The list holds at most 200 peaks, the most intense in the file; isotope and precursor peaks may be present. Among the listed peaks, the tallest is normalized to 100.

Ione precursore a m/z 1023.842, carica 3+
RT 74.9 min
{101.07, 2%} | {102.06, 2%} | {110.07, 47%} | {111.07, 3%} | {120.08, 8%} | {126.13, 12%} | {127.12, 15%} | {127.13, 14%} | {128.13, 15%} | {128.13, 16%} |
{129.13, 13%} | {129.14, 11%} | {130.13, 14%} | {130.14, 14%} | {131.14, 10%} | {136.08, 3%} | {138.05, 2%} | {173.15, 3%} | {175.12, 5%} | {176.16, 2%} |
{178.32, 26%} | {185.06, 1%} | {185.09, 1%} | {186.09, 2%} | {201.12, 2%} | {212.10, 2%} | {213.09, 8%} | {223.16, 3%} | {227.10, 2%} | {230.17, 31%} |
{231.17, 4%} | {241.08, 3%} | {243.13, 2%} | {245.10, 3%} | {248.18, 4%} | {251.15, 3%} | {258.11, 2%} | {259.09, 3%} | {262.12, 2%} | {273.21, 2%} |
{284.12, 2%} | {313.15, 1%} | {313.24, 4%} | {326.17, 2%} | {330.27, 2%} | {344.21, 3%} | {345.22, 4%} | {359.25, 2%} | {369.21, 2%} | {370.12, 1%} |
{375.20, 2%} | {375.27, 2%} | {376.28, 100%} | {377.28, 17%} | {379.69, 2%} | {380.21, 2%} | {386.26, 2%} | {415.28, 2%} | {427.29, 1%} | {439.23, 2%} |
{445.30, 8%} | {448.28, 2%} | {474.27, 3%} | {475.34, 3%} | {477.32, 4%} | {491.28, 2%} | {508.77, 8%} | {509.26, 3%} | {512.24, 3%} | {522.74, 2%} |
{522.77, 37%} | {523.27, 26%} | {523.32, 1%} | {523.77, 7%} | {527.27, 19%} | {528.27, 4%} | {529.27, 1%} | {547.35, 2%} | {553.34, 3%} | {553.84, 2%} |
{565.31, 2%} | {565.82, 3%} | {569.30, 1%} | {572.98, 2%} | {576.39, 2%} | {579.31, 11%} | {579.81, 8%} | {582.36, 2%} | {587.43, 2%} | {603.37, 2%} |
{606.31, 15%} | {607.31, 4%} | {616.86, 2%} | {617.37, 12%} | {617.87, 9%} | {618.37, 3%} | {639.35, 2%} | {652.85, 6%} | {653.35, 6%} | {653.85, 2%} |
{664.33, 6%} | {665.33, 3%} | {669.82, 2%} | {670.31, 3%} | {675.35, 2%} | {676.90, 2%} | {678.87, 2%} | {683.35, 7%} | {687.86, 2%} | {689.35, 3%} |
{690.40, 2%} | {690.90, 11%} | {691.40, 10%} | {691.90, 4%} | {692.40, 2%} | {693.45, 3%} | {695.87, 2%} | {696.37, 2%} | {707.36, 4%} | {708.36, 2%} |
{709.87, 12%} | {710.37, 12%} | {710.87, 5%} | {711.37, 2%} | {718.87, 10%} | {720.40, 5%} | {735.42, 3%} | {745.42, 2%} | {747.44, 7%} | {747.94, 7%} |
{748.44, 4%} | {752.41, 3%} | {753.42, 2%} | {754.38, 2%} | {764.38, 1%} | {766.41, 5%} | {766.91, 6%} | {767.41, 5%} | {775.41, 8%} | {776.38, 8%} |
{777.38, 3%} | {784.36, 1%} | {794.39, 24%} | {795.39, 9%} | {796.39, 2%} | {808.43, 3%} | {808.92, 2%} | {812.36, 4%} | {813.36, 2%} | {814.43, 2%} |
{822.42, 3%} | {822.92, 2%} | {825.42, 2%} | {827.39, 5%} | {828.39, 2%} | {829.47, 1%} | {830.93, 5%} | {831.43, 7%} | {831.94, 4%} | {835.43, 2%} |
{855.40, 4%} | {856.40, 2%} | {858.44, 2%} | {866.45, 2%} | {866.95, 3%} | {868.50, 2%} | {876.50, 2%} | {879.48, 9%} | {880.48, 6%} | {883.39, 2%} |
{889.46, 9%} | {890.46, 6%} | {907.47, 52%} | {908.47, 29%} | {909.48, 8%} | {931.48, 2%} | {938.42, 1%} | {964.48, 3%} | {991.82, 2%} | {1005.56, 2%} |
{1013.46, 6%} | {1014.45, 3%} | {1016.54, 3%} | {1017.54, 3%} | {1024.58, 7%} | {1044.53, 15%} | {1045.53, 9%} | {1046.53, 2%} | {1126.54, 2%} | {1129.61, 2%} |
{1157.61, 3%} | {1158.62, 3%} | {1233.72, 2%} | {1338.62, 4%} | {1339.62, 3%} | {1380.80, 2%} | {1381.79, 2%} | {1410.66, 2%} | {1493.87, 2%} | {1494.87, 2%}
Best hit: (+229.16)-NFDTSLHIFNLEAPDIGEYHC(+47.98)K(+229.16) (confidence 0.90)
Molecular formula: C131[13C]8H207N31[15N]2O43S
Matched intensity: 72%
Bond coverage: 19 of 21
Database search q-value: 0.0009
Protein match: Titin (Ttn, A2ASS6)
Location: 7398-7419
Measured neutral mass: 3068.504 Da
Residues the ladder does not order: P14-D15, G17-E18
Ions assigned:
mz,ion
376.28,y(1)
907.47,b(6)
110.07,imm. H
522.77,b(7) 2+
230.17,cleaved tag
908.47,b(6) isotope
523.27,b(7) 2+ isotope
794.39,b(5)
527.27,y(2)
377.28,y(1) isotope
128.13,reporter
1044.53,b(7)
128.13,reporter
127.12,reporter
606.31,b(3)
127.13,reporter
130.13,reporter
130.14,reporter
129.13,reporter
709.87,b(10) 2+
126.13,reporter
710.37,b(10) 2+ isotope
129.14,reporter
579.31,b(8) 2+
131.14,reporter
795.39,b(5) isotope
879.48,a(6)
889.46,b(6)-H2O
1045.53,b(7) isotope
909.48,b(6) 2nd isotope
579.81,b(8) 2+ isotope
776.38,b(5)-H2O
213.09,internal PD
120.08,imm. F
523.77,b(7) 2+ 2nd isotope
831.43,b(12) 2+ isotope
664.33,y(3)
652.85,b(9) 2+
1013.46,y(6)
880.48,a(6) isotope
653.35,b(9) 2+ isotope
890.46,b(6)-H2O isotope
766.91,b(11) 2+ isotope
710.87,b(10) 2+ 2nd isotope
827.39,y(4)
766.41,b(11) 2+
830.93,b(12) 2+
767.41,b(11) 2+ 2nd isotope
707.36,b(4)
1338.62,y(9)
231.17,cleaved tag isotope
607.31,b(3) isotope
528.27,y(2) isotope
509.26,y(2)-H2O
1157.61,b(8)
1339.62,y(9) isotope
512.24,internal PDIGE
1016.54,a(7)
136.08,imm. Y
1017.54,a(7) isotope
1158.62,b(8) isotope
665.33,y(3) isotope
344.21,b(1)
777.38,b(5)-H2O isotope
223.16,internal LH-CO
822.42,b(12)-NH3 2+
111.07,imm. H isotope
689.35,b(4)-H2O
1014.45,y(6) isotope
251.15,internal LH
866.95,b(13) 2+ isotope
326.17,internal PDI
439.23,internal TSLH
491.28,b(2)
1046.53,b(7) 2nd isotope
866.45,b(13) 2+
284.12,internal APD
828.39,y(4) isotope
375.20,internal IFN
669.82,y(9) 2+
262.12,internal FN
1126.54,y(7)
708.36,b(4) isotope
359.25,y(1)-NH3
711.37,b(10) 2+ 3rd isotope
822.92,b(12)-NH3 2+ isotope
201.12,internal SL
243.13,internal LE
1129.61,a(8)
796.39,b(5) 2nd isotope
102.06,imm. E
653.85,b(9) 2+ 2nd isotope
185.09,internal PD-CO
938.42,y(5)-H2O

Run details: The sample derives from Mus musculus. Conditions of this sample: strain: C57BL/6J; material: quadriceps muscle; extract: TiO2 phosphopeptide enrichment (acetyl-lysine flow-through); sex: male; mixed groups: young, aged, aged + Corylin, pooled reference. Proteins were subjected to digestion with trypsin. The measurements were made on Orbitrap Fusion Lumos.